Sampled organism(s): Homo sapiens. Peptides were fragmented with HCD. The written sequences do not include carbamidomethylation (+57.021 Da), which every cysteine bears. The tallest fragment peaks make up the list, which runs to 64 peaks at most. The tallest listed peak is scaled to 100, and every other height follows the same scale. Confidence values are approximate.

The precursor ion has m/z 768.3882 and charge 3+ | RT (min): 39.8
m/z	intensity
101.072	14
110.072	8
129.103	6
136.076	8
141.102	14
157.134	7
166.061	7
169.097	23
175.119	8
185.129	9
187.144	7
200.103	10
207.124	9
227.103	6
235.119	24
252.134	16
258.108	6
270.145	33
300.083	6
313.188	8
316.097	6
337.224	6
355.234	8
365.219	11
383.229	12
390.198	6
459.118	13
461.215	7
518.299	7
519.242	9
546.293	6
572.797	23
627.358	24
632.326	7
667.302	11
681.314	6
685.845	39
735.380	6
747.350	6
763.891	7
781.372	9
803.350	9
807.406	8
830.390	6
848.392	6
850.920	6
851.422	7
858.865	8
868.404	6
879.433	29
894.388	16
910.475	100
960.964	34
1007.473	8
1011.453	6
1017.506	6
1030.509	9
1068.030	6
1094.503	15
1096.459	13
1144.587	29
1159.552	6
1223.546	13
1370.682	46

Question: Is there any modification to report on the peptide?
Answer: No modifications to list.

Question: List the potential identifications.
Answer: PATLYGSSGVPEPHPGEPVQQR
ID confidence: 0.99
Also possible: none

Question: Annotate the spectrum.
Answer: 101.07 = Q immonium; 110.07 = H immonium; 136.08 = Y immonium; 141.10 = a2; 169.10 = b2; 175.12 = y1; 207.12 = int(PH-CO); 227.10 = int(PE); 235.12 = int(PH); 252.13 = b3-H2O; 270.15 = b3; 355.23 = a4; 365.22 = b4-H2O; 383.23 = b4; 461.22 = int(PEPH); 518.30 = a5; 546.29 = b5; 572.80 = y10^2; 627.36 = y5; 685.85 = y12^2; 735.38 = y13^2; 763.89 = y14^2; 807.41 = y15^2; 850.92 = y16^2; 851.42 = y16^2 isotope; 879.43 = y17^2; 910.48 = y8; 960.96 = y18^2; 1017.51 = y19^2; 1068.03 = y20^2; 1144.59 = y10; 1370.68 = y12